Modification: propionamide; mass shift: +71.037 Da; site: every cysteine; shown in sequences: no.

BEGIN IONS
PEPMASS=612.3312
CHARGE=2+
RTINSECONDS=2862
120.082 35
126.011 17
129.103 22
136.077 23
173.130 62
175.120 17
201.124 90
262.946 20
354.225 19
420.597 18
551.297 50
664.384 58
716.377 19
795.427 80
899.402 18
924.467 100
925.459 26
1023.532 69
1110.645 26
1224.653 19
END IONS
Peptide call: SLVEMLFSAAR
ID confidence: 99%
Alternatives: none close
Modified residues: none | Elemental formula: C54H90N14O16S | Error: +8.0 ppm | Intensity explained: 71% | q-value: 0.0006 | Neutral mass: 1222.648 Da
Fragment matches: 120.082 imm. F, 173.130 a2, 175.120 y1, 201.124 b2, 551.297 y5, 664.384 y6, 795.427 y7, 924.467 y8, 1023.532 y9

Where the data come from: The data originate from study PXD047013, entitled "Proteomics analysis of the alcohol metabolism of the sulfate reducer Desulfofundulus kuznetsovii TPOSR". This one is from Desulfofundulus sp. TPOSR. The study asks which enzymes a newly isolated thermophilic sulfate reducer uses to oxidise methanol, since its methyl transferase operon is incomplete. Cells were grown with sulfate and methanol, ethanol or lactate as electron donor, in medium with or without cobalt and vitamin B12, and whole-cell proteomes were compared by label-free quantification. The sample: strain: TPOSR (DSM 110707); genome: GCF_011393055.1; material: cells; treatment: lactate (20 mM) as electron donor; time: mid-exponential phase. The proteins had been digested by trypsin. The instrument in this experiment was Orbitrap Exploris 480; ions were fragmented by HCD.